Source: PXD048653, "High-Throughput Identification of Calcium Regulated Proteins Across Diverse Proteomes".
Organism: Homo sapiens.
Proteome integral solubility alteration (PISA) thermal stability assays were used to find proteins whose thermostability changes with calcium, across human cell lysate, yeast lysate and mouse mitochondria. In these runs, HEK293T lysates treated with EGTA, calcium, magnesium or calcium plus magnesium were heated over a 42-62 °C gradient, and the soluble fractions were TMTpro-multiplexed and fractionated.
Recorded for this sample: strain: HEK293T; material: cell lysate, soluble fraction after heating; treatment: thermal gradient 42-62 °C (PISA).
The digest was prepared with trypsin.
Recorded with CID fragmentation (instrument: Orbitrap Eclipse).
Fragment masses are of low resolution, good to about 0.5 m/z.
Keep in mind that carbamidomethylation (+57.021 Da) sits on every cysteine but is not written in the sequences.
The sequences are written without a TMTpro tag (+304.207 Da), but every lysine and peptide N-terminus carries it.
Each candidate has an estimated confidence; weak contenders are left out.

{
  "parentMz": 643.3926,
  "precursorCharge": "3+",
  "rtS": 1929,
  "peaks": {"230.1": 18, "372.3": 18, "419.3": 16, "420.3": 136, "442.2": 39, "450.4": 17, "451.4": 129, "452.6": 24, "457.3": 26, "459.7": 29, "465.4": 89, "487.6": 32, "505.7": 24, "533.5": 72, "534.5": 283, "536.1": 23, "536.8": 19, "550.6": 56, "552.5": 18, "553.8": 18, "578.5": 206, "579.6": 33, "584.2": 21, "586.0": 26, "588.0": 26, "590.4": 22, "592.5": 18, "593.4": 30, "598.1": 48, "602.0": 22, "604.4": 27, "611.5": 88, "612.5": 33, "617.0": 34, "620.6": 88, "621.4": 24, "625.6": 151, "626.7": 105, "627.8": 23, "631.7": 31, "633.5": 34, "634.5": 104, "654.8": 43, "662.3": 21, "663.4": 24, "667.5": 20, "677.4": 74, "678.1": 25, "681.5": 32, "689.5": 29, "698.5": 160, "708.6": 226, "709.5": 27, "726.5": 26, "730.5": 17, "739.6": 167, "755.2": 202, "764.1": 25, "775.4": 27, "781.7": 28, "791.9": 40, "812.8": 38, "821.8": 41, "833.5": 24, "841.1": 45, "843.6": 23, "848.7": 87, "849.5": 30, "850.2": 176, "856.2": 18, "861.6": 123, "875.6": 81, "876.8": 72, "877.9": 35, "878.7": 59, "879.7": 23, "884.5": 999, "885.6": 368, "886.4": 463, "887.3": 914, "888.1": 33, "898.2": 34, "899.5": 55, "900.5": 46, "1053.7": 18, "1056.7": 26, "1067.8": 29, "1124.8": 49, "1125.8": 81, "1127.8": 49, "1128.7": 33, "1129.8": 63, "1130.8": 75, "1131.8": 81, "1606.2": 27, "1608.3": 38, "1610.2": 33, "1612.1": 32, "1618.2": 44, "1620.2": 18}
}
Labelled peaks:
451.4: y1 +K
1067.8: y4 +PSK
534.5: y4^2
698.5: y8^2
755.2: y9^2 +I
420.3: b1 +D
533.5: b2 +I
620.6: b3 +S
677.4: b4 +G
861.6: b6 +PS
739.6: b9^2 +PSK
843.6: b6-H2O
621.4: b3 13C
Possible identities:
  DISGPSPSKK (secure, 99%)
Modifications: only the fixed ones; Molecular formula: C67[13C]21H149N15[15N]6O25; Mass error: -0.0 ppm; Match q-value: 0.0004; Protein: Methylthioribulose-1-phosphate dehydratase (APIP, Q96GX9); Location: 82-91; Taxon: Homo sapiens; Measured neutral mass: 1927.156 Da; Stretches of unproven order: P5-S6, P7-K9